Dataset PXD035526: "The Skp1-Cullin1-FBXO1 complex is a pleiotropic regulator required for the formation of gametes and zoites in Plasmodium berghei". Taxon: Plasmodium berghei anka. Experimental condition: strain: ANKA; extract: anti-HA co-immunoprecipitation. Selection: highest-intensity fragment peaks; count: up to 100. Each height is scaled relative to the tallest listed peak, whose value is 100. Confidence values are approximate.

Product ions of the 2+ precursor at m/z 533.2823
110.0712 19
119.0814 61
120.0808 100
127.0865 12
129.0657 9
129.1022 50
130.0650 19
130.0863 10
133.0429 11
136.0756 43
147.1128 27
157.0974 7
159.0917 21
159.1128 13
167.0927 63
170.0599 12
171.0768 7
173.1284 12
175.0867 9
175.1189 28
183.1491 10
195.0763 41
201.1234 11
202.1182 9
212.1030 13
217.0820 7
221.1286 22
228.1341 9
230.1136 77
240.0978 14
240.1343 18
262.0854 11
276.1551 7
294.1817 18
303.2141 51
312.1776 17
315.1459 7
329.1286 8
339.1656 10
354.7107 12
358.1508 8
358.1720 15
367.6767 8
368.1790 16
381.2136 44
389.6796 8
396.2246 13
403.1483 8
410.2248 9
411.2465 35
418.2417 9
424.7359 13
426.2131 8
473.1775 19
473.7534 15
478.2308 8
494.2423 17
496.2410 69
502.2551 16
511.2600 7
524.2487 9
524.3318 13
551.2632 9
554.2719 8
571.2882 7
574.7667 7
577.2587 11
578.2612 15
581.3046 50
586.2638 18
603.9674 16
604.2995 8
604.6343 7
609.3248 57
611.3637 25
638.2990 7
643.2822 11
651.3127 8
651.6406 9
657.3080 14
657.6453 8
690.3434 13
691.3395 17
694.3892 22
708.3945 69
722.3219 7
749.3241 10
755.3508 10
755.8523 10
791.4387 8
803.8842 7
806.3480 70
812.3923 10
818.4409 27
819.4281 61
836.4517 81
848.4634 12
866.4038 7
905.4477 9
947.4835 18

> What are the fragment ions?
y1 +K 147.1128, y2 +F 294.1817, y3 +S 381.2136, y4 +N(+0.98) 496.2410, y5 +L 609.3248, y6 +V 708.3945, y7 +Q 836.4517, b2 +TQ 230.1136, b3 +Q 358.1720, y1-18 129.1022, y1-17 130.0863, y4-18 478.2308, y7-18 818.4409, y7-17 819.4281, y8-17 947.4835, y8-18^2+ 473.7534, b2-18 212.1030, b7-17 755.3508, a2 202.1182, F immonium 120.0808

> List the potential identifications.
TQQVLN(+0.98)SFK
P(correct): 99%

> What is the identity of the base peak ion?
m/z 120.0808 is identified as F immonium, representing the immonium ion of phenylalanine.

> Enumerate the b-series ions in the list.
b2 and b3.

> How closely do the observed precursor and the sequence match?
Using the theoretical m/z of 533.2824, one obtains an error of -0.2 ppm.

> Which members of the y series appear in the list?
y1, y2, y3, y4, y5, y6 and y7.